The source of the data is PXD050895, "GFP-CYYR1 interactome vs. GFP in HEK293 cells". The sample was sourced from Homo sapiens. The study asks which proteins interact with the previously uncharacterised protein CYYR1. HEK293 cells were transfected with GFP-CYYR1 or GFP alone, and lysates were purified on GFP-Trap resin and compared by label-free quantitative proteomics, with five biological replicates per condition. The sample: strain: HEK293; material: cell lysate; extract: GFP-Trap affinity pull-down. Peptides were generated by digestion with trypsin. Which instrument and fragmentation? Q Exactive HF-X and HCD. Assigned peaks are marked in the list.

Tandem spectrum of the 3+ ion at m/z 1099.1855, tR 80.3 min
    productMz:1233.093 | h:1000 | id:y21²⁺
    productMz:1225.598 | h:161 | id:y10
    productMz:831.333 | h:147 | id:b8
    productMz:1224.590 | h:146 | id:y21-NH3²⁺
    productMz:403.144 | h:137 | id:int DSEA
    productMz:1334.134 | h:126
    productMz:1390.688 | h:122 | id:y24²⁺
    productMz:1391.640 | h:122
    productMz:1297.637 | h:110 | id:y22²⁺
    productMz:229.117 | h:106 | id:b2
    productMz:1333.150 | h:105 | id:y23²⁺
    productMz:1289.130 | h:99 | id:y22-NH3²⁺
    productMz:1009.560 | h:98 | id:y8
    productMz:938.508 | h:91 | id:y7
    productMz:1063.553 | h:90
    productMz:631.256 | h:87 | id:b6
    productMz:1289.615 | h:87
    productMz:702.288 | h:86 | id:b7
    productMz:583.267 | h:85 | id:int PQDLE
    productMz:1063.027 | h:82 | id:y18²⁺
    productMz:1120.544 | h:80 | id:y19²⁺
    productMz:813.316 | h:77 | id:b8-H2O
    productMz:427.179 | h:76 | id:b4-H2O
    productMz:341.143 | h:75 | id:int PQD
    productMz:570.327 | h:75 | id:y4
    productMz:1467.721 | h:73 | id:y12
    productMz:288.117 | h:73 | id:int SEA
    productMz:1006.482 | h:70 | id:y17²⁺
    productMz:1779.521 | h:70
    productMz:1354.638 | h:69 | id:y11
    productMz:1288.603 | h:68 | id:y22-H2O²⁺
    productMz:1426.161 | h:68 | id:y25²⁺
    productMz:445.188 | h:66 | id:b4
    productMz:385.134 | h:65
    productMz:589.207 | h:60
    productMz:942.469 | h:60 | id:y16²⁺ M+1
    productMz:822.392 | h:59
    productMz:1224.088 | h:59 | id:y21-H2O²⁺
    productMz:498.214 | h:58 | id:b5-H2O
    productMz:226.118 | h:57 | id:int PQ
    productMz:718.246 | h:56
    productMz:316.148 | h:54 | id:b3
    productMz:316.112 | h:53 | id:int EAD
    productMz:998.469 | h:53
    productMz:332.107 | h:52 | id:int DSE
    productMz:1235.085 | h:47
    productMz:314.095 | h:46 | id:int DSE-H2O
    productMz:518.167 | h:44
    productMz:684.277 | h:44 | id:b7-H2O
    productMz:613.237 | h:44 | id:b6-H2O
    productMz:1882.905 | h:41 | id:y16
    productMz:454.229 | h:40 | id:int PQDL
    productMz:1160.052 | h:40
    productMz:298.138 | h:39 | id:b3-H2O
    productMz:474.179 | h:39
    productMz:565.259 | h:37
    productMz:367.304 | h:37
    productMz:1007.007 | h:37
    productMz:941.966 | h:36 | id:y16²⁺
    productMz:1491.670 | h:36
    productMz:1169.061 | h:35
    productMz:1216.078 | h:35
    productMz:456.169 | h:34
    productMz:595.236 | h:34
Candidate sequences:
- LDSEADAEPQDLESTNLLESEAPRDYFLK | 0.99
PTMs: none
Chemical formula: C142H219N35O55
Calculated mass: 3294.5416 Da
Source protein: E3 ubiquitin-protein ligase TRIM47 (TRIM47, Q96LD4)
Residues: 397-425
Observed mass: 3294.535 Da
Order not shown by the fragments: L1-D2, P9-Q10, S14-L17, S20-E21, P23-D25, Y26-K29